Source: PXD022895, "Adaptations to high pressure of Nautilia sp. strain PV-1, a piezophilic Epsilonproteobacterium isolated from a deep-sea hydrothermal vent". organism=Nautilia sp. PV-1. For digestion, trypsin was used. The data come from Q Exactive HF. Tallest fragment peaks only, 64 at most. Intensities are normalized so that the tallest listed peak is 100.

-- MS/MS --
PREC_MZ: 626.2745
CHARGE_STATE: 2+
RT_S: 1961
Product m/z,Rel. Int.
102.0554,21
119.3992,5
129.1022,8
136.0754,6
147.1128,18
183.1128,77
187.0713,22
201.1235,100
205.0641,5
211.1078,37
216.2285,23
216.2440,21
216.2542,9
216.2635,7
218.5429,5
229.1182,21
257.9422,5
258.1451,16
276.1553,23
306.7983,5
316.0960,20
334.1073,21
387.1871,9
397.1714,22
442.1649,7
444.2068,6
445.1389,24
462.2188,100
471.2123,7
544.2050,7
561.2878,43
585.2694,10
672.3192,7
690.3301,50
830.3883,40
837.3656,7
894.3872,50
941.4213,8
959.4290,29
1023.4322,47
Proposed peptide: EVEGM(ox)EVGEEK [99%]
Precursor error: +0.6 ppm
Cleavages seen: 8 of 10
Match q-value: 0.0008
Protein: Peptidyl-prolyl cis-trans isomerase (NAMH_0330, B9L7Z5)
Protein positions: 44-54
Measured neutral mass: 1250.534 Da
Order taken from the database: E1-V2, G8-E9
Interpreted peaks:
a1+	102.0554
y1-H2O+	129.1022
y1+	147.1128
internal EG	187.0713
a2+	201.1235
internal GM(ox)	205.0641
b2-H2O+	211.1078
b2+	229.1182
y2-H2O+	258.1451
y2+	276.1553
internal EGM(ox)-H2O	316.0960
internal EGM(ox)	334.1073
y3-H2O+	387.1871
b4-H2O+	397.1714
y4-H2O+	444.2068
y4+	462.2188
b5-H2O+	544.2050
y5+	561.2878
y6-H2O+	672.3192
y6+	690.3301
y8-CH4SO+	830.3883
y7+	837.3656
y8+	894.3872
y9-CH4SO+	959.4290
y9+	1023.4322